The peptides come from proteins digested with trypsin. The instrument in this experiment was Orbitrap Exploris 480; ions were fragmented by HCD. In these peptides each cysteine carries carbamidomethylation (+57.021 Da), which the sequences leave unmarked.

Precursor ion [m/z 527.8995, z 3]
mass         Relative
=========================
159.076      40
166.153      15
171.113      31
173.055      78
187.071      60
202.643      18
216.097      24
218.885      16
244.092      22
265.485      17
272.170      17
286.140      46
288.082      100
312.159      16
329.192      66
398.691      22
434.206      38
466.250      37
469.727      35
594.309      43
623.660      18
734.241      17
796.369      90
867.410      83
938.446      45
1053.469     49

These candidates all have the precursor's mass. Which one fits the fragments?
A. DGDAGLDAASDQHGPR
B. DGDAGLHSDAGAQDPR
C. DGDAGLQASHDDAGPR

A, i.e. DGDAGLDAASDQHGPR.

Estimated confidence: 99%
Marked peaks: internal AS = 159.076, internal GL = 171.113, b2 = 173.055, internal DA = 187.071, internal DQ-CO = 216.097, internal DQ = 244.092, y2 = 272.170, internal GLD = 286.140, b3 = 288.082, y3 = 329.192, y7²⁺ = 398.691, y8²⁺ = 434.206, y4 = 466.250, y9²⁺ = 469.727, y5 = 594.309, y7 = 796.369, y8 = 867.410, y9 = 938.446, y10 = 1053.469